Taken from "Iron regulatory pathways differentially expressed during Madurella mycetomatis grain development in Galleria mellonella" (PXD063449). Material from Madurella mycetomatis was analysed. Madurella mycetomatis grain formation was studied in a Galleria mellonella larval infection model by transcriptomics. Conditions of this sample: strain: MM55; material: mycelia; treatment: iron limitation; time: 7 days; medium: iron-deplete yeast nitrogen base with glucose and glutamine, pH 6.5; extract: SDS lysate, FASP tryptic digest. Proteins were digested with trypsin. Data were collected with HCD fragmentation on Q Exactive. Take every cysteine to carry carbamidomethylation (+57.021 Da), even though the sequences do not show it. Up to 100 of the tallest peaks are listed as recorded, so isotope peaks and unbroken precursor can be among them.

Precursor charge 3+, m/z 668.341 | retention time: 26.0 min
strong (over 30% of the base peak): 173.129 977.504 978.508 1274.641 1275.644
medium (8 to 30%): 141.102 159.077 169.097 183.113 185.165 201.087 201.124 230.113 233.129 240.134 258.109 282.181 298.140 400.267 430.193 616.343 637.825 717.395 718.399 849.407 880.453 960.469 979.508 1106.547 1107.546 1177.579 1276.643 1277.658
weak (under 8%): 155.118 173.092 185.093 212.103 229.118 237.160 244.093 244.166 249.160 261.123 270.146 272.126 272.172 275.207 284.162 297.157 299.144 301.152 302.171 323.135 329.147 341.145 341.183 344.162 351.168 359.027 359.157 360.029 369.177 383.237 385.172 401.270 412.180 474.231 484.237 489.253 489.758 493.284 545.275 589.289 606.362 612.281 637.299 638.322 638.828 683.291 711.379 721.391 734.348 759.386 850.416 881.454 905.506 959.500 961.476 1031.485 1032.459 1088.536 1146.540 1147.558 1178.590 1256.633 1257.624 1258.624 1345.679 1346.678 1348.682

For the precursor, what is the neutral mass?
2002.001 Da, from (m/z − 1.00728) × 3.

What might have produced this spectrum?
VTVTGAEAPAEPYTTDRPK, firm, 99%

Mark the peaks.
244.166 [y2] | 400.267 [y3] | 616.343 [y5] | 717.395 [y6] | 880.453 [y7] | 977.504 [y8] | 489.253 [y8 2+] | 1106.547 [y9] | 1177.579 [y10] | 1274.641 [y11] | 637.825 [y11 2+] | 1345.679 [y12] | 201.124 [b2] | 383.237 [y3-NH3] | 959.500 [y8-H2O] | 960.469 [y8-NH3] | 1088.536 [y9-H2O] | 1256.633 [y11-H2O] | 1257.624 [y11-NH3] | 183.113 [b2-H2O] | 282.181 [b3-H2O] | 173.129 [a2] | 141.102 [int AP-CO] | 159.077 [int TG] | 169.097 [int AP] | 173.092 [int AE-CO] | 201.087 [int AE] | 212.103 [int TGA-H2O] | 230.113 [int TGA] | 233.129 [int PY-CO] | 240.134 [int APA] | 258.109 [int GAE] | 261.123 [int PY] | 272.126 [int AEA] | 284.162 [int TVT-H2O] | 298.140 [int EAP] | 302.171 [int TVT] | 329.147 [int GAEA] | 359.157 [int TGAE] | 369.177 [int AEAP] | 474.231 [int TTDR] | 734.348 [int PYTTDR] | 299.144 [int EAP 13C] | 401.270 [y3 13C] | 489.758 [y8 2+ 13C] | 638.322 [y11 2+ 13C] | 638.828 [y11 2+ 13C2] | 718.399 [y6 13C] | 881.454 [y7 13C] | 961.476 [y8-NH3 13C] | 978.508 [y8 13C] | 979.508 [y8 13C2] | 1107.546 [y9 13C] | 1178.590 [y10 13C] | 1258.624 [y11-NH3 13C] | 1275.644 [y11 13C] | 1276.643 [y11 13C2] | 1346.678 [y12 13C]

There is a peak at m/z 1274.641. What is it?
The ion y11 gives the peak at m/z 1274.641; it corresponds to the last 11 residues (PAEPYTTDRPK), charge 1+.

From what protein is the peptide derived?
glutamate--tRNA ligase (MMYC01_207273, A0A175VZ50), residues 443 to 461.